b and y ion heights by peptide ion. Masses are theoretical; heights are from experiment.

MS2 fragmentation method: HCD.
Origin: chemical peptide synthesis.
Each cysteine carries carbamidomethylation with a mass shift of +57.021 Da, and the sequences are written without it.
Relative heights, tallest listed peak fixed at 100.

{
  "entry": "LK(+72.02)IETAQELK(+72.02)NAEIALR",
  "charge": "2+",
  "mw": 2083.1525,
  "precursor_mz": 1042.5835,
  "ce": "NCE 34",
  "ions": [[175.119,52,"y1"],[288.203,8,"y2"],[314.207,100,"b2"],[359.240,20,"y3"],[427.292,19,"b3"],[472.324,15,"y4"],[556.334,6,"b4"],[601.367,9,"y5"],[672.404,11,"y6"],[786.447,29,"y7"],[986.563,32,"y8"],[1099.647,29,"y9"],[1228.690,34,"y10"],[1356.748,44,"y11"],[1427.785,39,"y12"],[1528.833,37,"y13"],[1657.875,37,"y14"],[1770.960,33,"y15"]]
}

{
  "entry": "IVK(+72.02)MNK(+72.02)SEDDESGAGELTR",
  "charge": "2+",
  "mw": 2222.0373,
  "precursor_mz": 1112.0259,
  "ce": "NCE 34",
  "ions": [[175.119,17,"y1"],[213.160,11,"b2"],[276.167,13,"y2"],[389.251,23,"y3"],[413.276,86,"b3"],[518.293,6,"y4"],[544.316,6,"b4"],[575.315,29,"y5"],[703.373,26,"y7"],[790.405,40,"y8"],[858.475,9,"b6"],[919.448,45,"y9"],[1034.475,45,"y10"],[1149.502,39,"y11"],[1278.544,28,"y12"],[1365.576,100,"y13"],[1565.693,32,"y14"],[1679.735,30,"y15"],[1810.776,25,"y16"]]
}

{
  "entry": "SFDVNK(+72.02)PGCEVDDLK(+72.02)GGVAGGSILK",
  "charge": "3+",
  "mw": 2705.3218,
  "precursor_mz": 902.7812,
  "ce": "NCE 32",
  "ions": [[147.113,17,"y1"],[187.144,1,"y3^2"],[235.108,9,"b2"],[260.197,14,"y2"],[350.135,33,"b3"],[373.281,4,"y3"],[449.203,9,"b4"],[459.222,1,"b8^2"],[460.313,5,"y4"],[517.334,8,"y5"],[529.814,9,"y11^2"],[539.237,1,"b9^2"],[563.246,6,"b5"],[574.356,26,"y6"],[586.356,3,"y12^2"],[603.758,1,"b10^2"],[645.393,39,"y7"],[744.461,4,"y8"],[750.917,1,"y15^2"],[763.362,42,"b6"],[801.483,16,"y9"],[858.504,100,"y10"],[917.436,1,"b8"],[953.430,1,"b16^2"],[981.941,1,"b17^2"],[1031.475,1,"b18^2"],[1058.620,34,"y11"],[1066.994,1,"b19^2"],[1124.015,1,"b21^2"],[1171.704,5,"y12"],[1286.731,6,"y13"],[1401.758,9,"y14"],[1500.827,1,"y15"],[1629.869,1,"y16"]]
}

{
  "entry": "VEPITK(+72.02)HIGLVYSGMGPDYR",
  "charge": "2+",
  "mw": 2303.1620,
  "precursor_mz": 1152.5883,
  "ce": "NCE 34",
  "ions": [[175.119,19,"y1"],[229.118,14,"b2"],[326.171,9,"b3"],[338.182,100,"y2"],[607.283,6,"y5"],[740.419,7,"b6"],[795.345,4,"y7"],[877.478,9,"b7"],[882.377,9,"y8"],[1038.533,3,"y18^2"],[1045.441,20,"y9"],[1144.509,13,"y10"],[1257.593,8,"y11"],[1314.615,58,"y12"],[1427.699,26,"y13"],[1564.758,22,"y14"],[1764.874,4,"y15"],[1865.921,4,"y16"]]
}

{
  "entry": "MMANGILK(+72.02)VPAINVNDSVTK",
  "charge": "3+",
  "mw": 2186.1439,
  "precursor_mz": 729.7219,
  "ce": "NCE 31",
  "ions": [[147.113,11,"y1"],[248.160,7,"y2"],[263.088,5,"b2"],[347.229,1,"y3"],[381.703,8,"y7^2"],[434.261,5,"y4"],[466.241,7,"b8^2"],[505.190,2,"b5"],[549.288,2,"y5"],[579.312,39,"y11^2"],[618.274,14,"b6"],[656.362,1,"b12^2"],[663.331,20,"y6"],[731.358,9,"b7"],[762.399,24,"y7"],[876.442,39,"y8"],[877.452,17,"b16^2"],[931.474,7,"b8"],[989.526,16,"y9"],[1030.542,5,"b9"],[1060.563,3,"y10"],[1157.616,100,"y11"],[1198.632,4,"b11"],[1256.684,2,"y12"]]
}

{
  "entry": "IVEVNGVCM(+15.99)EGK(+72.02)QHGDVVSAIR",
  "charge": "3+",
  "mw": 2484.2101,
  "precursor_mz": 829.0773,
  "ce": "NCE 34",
  "ions": [[175.119,56,"y1"],[213.160,100,"b2"],[288.203,17,"y2"],[342.202,59,"b3"],[359.240,12,"y3"],[441.271,6,"b4"],[446.272,28,"y4"],[477.262,8,"y9^2"],[545.341,19,"y5"],[641.349,4,"y11^2"],[644.409,36,"y6"],[669.860,24,"y12^2"],[711.404,6,"b7"],[734.381,12,"y13^2"],[759.436,11,"y7"],[807.899,10,"y14^2"],[816.457,71,"y8"],[953.516,74,"y9"],[965.959,12,"y17^2"],[1020.480,13,"b18^2"],[1081.575,37,"y10"],[1281.691,13,"y11"],[1338.712,27,"y12"],[1467.755,14,"y13"],[1614.790,5,"y14"]]
}

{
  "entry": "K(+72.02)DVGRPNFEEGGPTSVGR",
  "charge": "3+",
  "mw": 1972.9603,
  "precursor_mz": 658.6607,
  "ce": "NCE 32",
  "ions": [[175.119,28,"y1"],[232.140,29,"y2"],[308.674,46,"y6^2"],[316.150,50,"b2"],[331.209,11,"y3"],[337.185,13,"y7^2"],[415.219,20,"b3"],[418.241,10,"y4"],[420.222,7,"b7^2"],[472.240,3,"b4"],[493.756,25,"b8^2"],[519.289,17,"y5"],[558.278,18,"b9^2"],[616.341,98,"y6"],[622.799,6,"b10^2"],[625.294,12,"y12^2"],[628.341,32,"b5"],[673.363,36,"y7"],[673.820,10,"y13^2"],[725.394,29,"b6"],[730.384,63,"y8"],[780.382,56,"y15^2"],[829.916,66,"y16^2"],[839.437,19,"b7"],[859.427,46,"y9"],[887.429,100,"y17^2"],[900.432,2,"b17^2"],[986.505,14,"b8"],[988.469,8,"y10"],[1135.538,5,"y11"],[1244.591,10,"b10"],[1346.634,3,"y13"],[1358.634,5,"b12"]]
}

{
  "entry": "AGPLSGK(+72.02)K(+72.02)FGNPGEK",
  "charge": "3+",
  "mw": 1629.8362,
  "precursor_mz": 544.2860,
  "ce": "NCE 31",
  "ions": [[129.066,13,"b2"],[147.113,33,"y1"],[215.618,4,"y4^2"],[226.119,33,"b3"],[276.155,3,"y2"],[339.203,12,"b4"],[374.685,2,"y7^2"],[426.235,13,"b5"],[430.230,77,"y4"],[442.248,4,"b8^2"],[474.743,10,"y8^2"],[483.256,6,"b6"],[515.782,2,"b9^2"],[574.801,7,"y9^2"],[601.294,85,"y6"],[646.828,1,"y11^2"],[683.372,16,"b7"],[748.362,100,"y7"],[751.896,3,"y13^2"],[780.407,1,"y14^2"],[883.488,9,"b8"],[948.479,18,"y8"],[1030.557,1,"b9"],[1087.578,1,"b10"],[1148.595,1,"y9"],[1201.621,1,"b11"],[1292.648,2,"y11"]]
}

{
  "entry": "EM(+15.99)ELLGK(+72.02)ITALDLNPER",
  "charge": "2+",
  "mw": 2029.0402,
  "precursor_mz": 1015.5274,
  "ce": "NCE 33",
  "ions": [[175.119,48,"y1"],[277.085,19,"b2"],[401.214,25,"y3"],[406.128,25,"b3"],[515.257,15,"y4"],[519.212,23,"b4"],[628.341,39,"y5"],[632.296,9,"b5"],[743.368,19,"y6"],[856.452,17,"y7"],[889.434,19,"b7"],[927.489,20,"y8"],[1028.537,76,"y9"],[1141.621,70,"y10"],[1341.737,19,"y11"],[1398.759,100,"y12"],[1511.843,39,"y13"],[1753.969,13,"y15"]]
}

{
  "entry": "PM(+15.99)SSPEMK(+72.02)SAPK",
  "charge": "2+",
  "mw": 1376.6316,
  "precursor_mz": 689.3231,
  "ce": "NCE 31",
  "ions": [[147.113,10,"y1"],[244.166,75,"y2"],[245.095,66,"b2"],[315.203,7,"y3"],[332.127,34,"b3"],[402.235,14,"y4"],[419.159,21,"b4"],[480.247,11,"y8^2"],[516.212,8,"b5"],[523.763,9,"y9^2"],[602.351,10,"y5"],[645.255,7,"b6"],[733.391,17,"y6"],[959.487,100,"y8"],[1046.519,23,"y9"],[1133.551,76,"y10"],[1280.586,3,"y11"]]
}

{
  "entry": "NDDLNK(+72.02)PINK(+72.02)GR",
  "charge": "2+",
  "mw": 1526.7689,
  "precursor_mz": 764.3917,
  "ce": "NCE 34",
  "ions": [[175.119,12,"y1"],[230.077,19,"b2"],[232.140,7,"y2"],[345.104,23,"b3"],[378.722,2,"y6^2"],[432.257,5,"y3"],[458.188,4,"b4"],[478.780,2,"y7^2"],[546.299,11,"y4"],[572.231,4,"b5"],[659.383,3,"y5"],[756.436,100,"y6"],[772.347,6,"b6"],[956.552,17,"y7"],[982.484,1,"b8"],[1070.595,28,"y8"],[1183.679,6,"y9"],[1298.706,3,"y10"]]
}

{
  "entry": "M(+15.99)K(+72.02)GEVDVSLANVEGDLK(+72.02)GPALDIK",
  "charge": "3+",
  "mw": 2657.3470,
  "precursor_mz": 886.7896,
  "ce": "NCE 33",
  "ions": [[147.113,50,"y1"],[260.197,42,"y2"],[375.224,29,"y3"],[488.308,15,"y4"],[633.291,25,"b5"],[656.398,33,"y6"],[713.419,100,"y7"],[748.318,33,"b6"],[913.535,41,"y8"],[1118.540,22,"b10"],[1198.668,42,"y11"],[1327.710,29,"y12"]]
}

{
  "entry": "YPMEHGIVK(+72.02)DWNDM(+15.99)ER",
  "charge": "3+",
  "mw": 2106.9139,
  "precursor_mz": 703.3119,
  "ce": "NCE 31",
  "ions": [[175.119,67,"y1"],[261.123,17,"b2"],[283.616,4,"y4^2"],[304.162,16,"y2"],[329.636,13,"b5^2"],[414.689,18,"b7^2"],[433.677,2,"y6^2"],[451.197,28,"y3"],[464.223,4,"b8^2"],[521.206,11,"b4"],[564.281,18,"b9^2"],[566.224,59,"y4"],[591.248,14,"y8^2"],[621.795,17,"b10^2"],[658.265,13,"b5"],[680.267,96,"y5"],[715.287,37,"b6"],[725.835,4,"y11^2"],[771.856,7,"b12^2"],[794.365,4,"y12^2"],[828.371,60,"b7"],[829.369,35,"b13^2"],[866.346,67,"y6"],[927.439,75,"b8"],[972.933,43,"y15^2"],[981.373,100,"y7"],[1127.555,16,"b9"],[1181.489,33,"y8"],[1242.582,34,"b10"],[1280.558,15,"y9"],[1393.642,2,"y10"],[1450.663,4,"y11"]]
}

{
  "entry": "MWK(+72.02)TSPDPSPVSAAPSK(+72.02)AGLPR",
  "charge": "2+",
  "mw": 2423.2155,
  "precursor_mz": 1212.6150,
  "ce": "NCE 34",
  "ions": [[175.119,64,"y1"],[272.172,37,"y2"],[518.243,53,"b3"],[897.515,100,"y8"],[1126.621,55,"y11"],[1506.828,78,"y15"]]
}